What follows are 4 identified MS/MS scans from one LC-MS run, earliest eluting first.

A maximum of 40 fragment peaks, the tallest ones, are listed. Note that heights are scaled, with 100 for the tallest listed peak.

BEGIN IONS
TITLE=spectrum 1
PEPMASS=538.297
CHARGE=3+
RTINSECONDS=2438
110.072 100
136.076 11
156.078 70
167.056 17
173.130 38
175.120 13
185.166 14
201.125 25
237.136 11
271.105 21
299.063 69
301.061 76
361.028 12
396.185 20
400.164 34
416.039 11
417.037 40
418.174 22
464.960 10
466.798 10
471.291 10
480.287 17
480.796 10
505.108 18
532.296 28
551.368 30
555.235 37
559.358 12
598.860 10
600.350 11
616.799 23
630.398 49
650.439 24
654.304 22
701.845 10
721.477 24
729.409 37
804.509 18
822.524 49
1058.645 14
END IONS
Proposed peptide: RPLLAVATHVHFDH, 99%
Mods: none; Chemical formula: C74H113N23O18; Share of listed intensity explained: 54%; Organism: Homo sapiens
Peak annotations: 156.078: y1, 271.105: y2, 418.174: y3, 555.235: y4, 654.304: y5, 396.185: y6 2+, 551.368: b5, 650.439: b6, 721.477: b7, 822.524: b8, 1058.645: b10, 729.409: b13 2+, 400.164: y3-H2O, 237.136: b2-NH3, 175.120: b3-H2O 2+, 804.509: b8-H2O, 471.291: b9-H2O 2+, 532.296: precursor-H2O 3+, 110.072: immonium H

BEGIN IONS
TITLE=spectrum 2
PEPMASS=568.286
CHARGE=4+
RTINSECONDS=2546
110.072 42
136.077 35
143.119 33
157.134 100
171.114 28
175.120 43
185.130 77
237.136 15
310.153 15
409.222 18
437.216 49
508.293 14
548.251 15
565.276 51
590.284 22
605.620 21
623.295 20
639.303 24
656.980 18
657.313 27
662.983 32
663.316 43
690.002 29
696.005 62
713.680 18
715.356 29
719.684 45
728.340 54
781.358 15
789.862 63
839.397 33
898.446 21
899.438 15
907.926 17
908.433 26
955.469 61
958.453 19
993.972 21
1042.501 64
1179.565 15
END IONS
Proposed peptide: LAVATHVHFDHSGGLYQFDR, 99%
Mods: none; Chemical formula: C103H148N30O29; Share of listed intensity explained: 88%; Organism: Homo sapiens
Peak annotations: 175.120: y1, 437.216: y3, 565.276: y4, 728.340: y5, 898.446: y7, 955.469: y8, 1042.501: y9, 1179.565: y10, 590.284: y10 2+, 789.862: y13 2+, 839.397: y14 2+, 907.926: y15 2+, 605.620: y15 3+, 958.453: y16 2+, 639.303: y16 3+, 993.972: y17 2+, 662.983: y17 3+, 696.005: y18 3+, 719.684: y19 3+, 185.130: b2, 715.356: b14 2+, 548.251: y4-NH3, 157.134: a2, 143.119: internal-AV-CO, 171.114: internal-AV, 237.136: internal-HV, 310.153: internal-ATH, 409.222: internal-VATH, 110.072: immonium H, 136.077: immonium Y, 663.316: y17 3+ isotope, 908.433: y15 2+ isotope

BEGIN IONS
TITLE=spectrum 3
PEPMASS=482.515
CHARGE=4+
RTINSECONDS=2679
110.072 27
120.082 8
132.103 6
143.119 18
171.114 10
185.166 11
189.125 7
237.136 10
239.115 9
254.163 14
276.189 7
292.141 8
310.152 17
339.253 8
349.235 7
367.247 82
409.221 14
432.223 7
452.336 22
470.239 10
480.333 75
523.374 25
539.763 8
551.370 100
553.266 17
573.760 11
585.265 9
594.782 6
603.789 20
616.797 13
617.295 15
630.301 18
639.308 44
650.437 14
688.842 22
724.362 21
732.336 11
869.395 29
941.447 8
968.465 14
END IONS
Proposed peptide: RPLLAVATHVHFDHSGGL, 99%
Mods: none; Chemical formula: C87H135N27O23; Share of listed intensity explained: 88%; Organism: Homo sapiens
Peak annotations: 132.103: y1, 189.125: y2, 470.239: y5, 585.265: y6, 732.336: y7, 869.395: y8, 968.465: y9, 553.266: y10 2+, 603.789: y11 2+, 639.308: y12 2+, 688.842: y13 2+, 724.362: y14 2+, 254.163: b2, 367.247: b3, 480.333: b4, 551.370: b5, 276.189: b5 2+, 650.437: b6, 171.114: y2-H2O, 594.782: y11-H2O 2+, 630.301: y12-H2O 2+, 237.136: b2-NH3, 349.235: b3-H2O, 339.253: a3, 452.336: a4, 523.374: a5, 239.115: internal-TH, 292.141: internal-ATH-H2O, 310.152: internal-ATH, 409.221: internal-VATH, 110.072: immonium H, 120.082: immonium F

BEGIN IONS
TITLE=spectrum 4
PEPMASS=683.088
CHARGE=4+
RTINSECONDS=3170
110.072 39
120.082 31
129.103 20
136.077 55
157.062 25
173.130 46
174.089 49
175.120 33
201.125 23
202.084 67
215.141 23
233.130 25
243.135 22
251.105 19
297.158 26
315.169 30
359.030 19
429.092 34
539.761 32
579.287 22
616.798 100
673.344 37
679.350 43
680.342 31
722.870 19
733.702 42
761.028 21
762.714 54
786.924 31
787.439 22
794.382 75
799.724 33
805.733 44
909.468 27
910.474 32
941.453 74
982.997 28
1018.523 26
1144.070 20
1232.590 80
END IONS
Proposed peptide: NSLESYAFNMKATVEDEKLQGKIN, 90%
Mods: none; Chemical formula: C118H189N31O41S; Share of listed intensity explained: 39%; Organism: Homo sapiens
Peak annotations: 722.870: y13 2+, 786.924: y14 2+, 909.468: y16 2+, 982.997: y17 2+, 1018.523: y18 2+, 679.350: y18 3+, 733.702: y19 3+, 762.714: y20 3+, 805.733: y21 3+, 202.084: b2, 315.169: b3, 297.158: b3-H2O, 174.089: a2, 120.082: immonium F, 136.077: immonium Y

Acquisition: Species of origin: Homo sapiens. The fragments were produced by HCD.